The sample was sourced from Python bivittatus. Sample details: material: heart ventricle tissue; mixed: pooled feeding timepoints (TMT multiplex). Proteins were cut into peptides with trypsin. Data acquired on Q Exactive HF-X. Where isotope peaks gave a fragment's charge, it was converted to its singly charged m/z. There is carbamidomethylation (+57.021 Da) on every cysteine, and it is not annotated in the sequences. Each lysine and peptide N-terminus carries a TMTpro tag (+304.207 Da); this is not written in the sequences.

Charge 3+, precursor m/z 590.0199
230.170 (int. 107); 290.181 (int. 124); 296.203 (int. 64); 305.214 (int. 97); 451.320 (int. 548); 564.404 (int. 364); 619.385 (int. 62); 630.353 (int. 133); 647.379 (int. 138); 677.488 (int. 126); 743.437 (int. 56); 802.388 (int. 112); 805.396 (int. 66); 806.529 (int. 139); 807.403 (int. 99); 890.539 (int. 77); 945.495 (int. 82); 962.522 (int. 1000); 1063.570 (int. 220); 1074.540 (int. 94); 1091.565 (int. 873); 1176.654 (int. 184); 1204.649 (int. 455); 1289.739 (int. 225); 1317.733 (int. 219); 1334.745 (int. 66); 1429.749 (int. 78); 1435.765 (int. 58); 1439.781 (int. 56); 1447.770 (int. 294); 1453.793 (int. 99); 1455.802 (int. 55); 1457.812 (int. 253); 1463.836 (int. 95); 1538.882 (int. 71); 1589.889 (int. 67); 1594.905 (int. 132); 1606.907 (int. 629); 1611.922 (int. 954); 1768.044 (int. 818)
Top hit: RGELSDELLK - 99%
Calculated monoisotopic mass: 1767.0387 Da
Matched intensity: 62%
Cleavages seen: 5 of 9
Protein: Microtubule-associated protein (MAP4, A0A9F5IVT9)
Species: Python bivittatus
Observed mass: 1767.038 Da
Order not fixed by the main ion series: R1-E3, L4-D6
Explained peaks: 305.214 (tag ion) | 451.320 (y1) | 564.404 (y2) | 619.385 (a3) | 630.353 (b3-NH3) | 647.379 (b3) | 677.488 (y3) | 743.437 (b4-NH3) | 806.529 (y4) | 945.495 (b6-NH3) | 962.522 (b6) | 1063.570 (a7) | 1074.540 (b7-NH3) | 1091.565 (b7) | 1176.654 (a8) | 1204.649 (b8) | 1289.739 (a9) | 1317.733 (b9) | 1768.044 (prec)